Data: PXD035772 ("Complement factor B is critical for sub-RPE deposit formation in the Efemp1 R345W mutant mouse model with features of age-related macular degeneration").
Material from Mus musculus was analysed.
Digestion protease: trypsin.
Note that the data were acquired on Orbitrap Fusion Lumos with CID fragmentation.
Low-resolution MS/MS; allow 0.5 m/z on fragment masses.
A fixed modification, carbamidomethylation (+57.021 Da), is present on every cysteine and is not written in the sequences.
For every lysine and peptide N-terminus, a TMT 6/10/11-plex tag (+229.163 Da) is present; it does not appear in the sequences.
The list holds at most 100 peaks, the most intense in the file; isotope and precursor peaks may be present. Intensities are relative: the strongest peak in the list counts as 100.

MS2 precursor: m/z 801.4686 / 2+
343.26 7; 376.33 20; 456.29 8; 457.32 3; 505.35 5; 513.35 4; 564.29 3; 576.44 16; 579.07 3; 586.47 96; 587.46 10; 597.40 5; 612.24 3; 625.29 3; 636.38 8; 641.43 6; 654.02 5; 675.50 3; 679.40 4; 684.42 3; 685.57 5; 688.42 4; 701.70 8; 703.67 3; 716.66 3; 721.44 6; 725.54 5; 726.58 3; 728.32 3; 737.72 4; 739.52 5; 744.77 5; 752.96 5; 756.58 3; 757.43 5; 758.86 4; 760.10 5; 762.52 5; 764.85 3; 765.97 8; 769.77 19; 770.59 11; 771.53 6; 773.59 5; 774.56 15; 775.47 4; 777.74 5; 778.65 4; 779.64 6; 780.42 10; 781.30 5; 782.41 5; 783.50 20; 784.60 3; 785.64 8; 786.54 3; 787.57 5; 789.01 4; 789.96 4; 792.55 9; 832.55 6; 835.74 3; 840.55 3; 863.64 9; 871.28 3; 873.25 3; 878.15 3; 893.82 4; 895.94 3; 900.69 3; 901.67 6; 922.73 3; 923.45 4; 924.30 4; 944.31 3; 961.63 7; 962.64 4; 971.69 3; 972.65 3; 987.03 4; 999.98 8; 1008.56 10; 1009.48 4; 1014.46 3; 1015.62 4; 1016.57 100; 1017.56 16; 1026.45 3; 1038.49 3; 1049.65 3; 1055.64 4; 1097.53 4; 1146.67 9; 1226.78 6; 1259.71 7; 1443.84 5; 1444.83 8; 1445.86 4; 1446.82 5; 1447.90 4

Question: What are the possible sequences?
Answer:
1. LLGQEMDPLK | 0.99

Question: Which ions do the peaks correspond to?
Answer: 343.26 [b1], 376.33 [y1], 513.35 [b3], 586.47 [y3], 587.46 [y3 isotope], 641.43 [b4], 684.42 [y4-17], 792.55 [p-18^2+], 832.55 [y5], 901.67 [b6], 961.63 [y6], 962.64 [y6 isotope], 1016.57 [b7], 1017.56 [b7 isotope], 1146.67 [y8], 1226.78 [b9], 1259.71 [y9]

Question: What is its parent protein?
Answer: Kynurenine--oxoglutarate transaminase 1 (Kyat1, Q8BTY1), residues 83 to 92.